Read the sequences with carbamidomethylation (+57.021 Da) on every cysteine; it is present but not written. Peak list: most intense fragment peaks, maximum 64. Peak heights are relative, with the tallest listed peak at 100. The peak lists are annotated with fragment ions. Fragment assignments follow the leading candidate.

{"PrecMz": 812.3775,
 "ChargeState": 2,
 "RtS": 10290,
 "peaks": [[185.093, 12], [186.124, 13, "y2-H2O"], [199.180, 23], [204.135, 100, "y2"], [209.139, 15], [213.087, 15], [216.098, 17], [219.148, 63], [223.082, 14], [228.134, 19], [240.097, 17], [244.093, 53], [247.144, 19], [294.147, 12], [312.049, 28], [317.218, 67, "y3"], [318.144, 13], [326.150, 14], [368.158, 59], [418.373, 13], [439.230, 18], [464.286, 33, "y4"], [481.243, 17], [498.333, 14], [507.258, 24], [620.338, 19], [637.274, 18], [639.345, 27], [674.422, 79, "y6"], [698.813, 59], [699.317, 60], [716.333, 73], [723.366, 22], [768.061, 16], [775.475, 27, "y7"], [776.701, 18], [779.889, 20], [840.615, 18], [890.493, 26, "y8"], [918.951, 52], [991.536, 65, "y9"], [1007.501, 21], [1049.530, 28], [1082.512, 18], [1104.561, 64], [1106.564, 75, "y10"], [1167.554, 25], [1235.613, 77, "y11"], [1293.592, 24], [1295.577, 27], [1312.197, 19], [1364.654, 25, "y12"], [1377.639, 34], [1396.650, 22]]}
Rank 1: GSN[Deamidated]EEDTDTPLFIGK
Reliability: 0.75
Alternatives: GSNEEDTDTPLFIGK picked at isotope +1 (confidence 0.25)
The extra dalton could be deamidation or an isotope peak.
From protein: Structural maintenance of chromosomes flexible hinge domain-containing protein 1 (SMCHD1, A6NHR9) | Location: 1543-1557 | Protein's organism: Homo sapiens | Measured neutral mass: 1622.740 Da

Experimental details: Organism: Homo sapiens. Sample details: material: cell lysate tryptic digest; method: 1D RP UHPLC-MS/MS, 600 min gradient. The peptides come from proteins digested with trypsin. The data were collected using HCD fragmentation.